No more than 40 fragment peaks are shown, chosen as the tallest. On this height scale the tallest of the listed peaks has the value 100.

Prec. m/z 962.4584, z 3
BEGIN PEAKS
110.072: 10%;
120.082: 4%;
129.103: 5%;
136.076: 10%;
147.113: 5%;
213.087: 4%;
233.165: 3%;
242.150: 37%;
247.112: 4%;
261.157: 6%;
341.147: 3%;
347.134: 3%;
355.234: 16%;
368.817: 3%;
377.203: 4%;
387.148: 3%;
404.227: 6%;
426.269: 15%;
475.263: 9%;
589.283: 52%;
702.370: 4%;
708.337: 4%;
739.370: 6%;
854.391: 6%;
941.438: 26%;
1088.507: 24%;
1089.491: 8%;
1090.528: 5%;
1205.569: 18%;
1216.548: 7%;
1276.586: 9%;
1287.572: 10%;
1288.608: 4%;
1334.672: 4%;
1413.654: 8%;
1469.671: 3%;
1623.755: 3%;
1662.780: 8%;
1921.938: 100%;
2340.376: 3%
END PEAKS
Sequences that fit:
#1 IQIAPSSDPNETVVM(+15.99)AQFSDTYATQR 90%
Modified residues: oxidation on M15 | Elemental formula: C123H193N33O45S | Error: -0.5 ppm | Share of listed intensity explained: 40% | Protein match: RNA-binding protein (Tb11.01.5680, Q382C8) | Residues: 73-98 | Measured neutral mass: 2884.353 Da | Residues the ladder does not order: I1-Q2, P5-M15, T21-Y22, T24-R26
Identified fragments:
120.082  F immonium
136.076  Y immonium
242.150  b2
341.147  int. PNE
355.234  b3
387.148  int. PSSD
404.227  y3
426.269  b4
475.263  y4
739.370  y6
854.391  y7
941.438  y8
1088.507  y9
1216.548  y10
1287.572  y11
1334.672  b13-H2O

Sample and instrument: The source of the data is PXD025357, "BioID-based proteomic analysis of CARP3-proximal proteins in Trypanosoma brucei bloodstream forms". organism=Trypanosoma brucei. Sample conditions: material: cells; time: bloodstream form. Protease used: trypsin. These spectra were measured on Q Exactive. The peak lists were processed by MaxQuant, which moves fragments of known charge to their 1+ m/z.